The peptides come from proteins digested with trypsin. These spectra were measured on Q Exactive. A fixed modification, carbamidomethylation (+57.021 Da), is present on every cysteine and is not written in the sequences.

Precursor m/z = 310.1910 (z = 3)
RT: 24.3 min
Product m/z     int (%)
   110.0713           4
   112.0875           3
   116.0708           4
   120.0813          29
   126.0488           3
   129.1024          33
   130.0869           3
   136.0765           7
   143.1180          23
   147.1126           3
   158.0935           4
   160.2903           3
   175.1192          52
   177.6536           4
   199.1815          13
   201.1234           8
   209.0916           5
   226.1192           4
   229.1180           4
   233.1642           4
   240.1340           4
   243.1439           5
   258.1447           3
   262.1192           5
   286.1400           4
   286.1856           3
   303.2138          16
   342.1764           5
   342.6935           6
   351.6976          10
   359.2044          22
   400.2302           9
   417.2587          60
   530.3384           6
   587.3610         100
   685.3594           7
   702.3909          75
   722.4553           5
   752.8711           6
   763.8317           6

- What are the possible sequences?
  1. IIDGINKR: 99%

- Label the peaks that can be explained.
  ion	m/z
imm. R-NH3	112.0875
y1-NH3	158.0935
y1	175.1192
a2	199.1815
int ID-CO	201.1234
int ID	229.1180
int NK	243.1439
int IDG	286.1400
y2-NH3	286.1856
y2	303.2138
y6-H2O++	342.6935
y6++	351.6976
y3-NH3	400.2302
y3	417.2587
y4	530.3384
y5	587.3610
y6-NH3	685.3594
y6	702.3909

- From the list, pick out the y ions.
  y1, y2, y3, y4, y5 and y6.

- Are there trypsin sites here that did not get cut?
  Uncut after K7; total 1.

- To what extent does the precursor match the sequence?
  Against the calculated m/z of 310.1907, the error is +1.1 ppm.